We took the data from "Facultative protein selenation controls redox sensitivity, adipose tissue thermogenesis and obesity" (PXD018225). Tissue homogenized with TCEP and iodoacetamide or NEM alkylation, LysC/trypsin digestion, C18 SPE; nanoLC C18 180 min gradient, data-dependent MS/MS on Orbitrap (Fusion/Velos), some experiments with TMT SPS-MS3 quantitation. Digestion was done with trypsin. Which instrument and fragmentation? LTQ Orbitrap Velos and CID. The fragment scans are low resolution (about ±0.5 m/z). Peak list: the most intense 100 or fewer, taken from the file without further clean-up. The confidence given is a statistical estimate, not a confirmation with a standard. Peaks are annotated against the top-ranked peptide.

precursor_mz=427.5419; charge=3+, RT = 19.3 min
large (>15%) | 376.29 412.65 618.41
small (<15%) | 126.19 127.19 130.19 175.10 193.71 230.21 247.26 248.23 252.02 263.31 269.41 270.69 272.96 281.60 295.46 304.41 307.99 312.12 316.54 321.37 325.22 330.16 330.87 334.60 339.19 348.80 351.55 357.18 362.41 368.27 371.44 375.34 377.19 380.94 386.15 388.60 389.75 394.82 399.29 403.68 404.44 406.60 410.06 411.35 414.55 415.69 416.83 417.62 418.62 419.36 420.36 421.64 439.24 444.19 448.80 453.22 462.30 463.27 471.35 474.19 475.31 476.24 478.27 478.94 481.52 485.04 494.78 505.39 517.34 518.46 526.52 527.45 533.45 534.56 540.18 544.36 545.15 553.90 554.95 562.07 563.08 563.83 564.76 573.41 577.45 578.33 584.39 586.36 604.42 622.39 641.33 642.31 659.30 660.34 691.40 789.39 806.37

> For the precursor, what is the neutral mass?
Multiplying (m/z − 1.00728) by 3 gives a neutral mass of 1279.604 Da.

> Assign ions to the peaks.
312.12 y2, 403.68 y6-17^2+ or y6-18^2+, 412.65 y6^2+, 421.64 parent-18^3+, 540.18 y3, 553.90 b6^2+

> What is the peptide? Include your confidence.
(+229.16)-C(+125.05)PSVC(+125.05)HR, probable

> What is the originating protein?
Nuclear transcription factor, X-box binding-like 1 (Nfxl1, E9Q8I7), residues 515 to 521.

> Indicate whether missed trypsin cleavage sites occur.
No.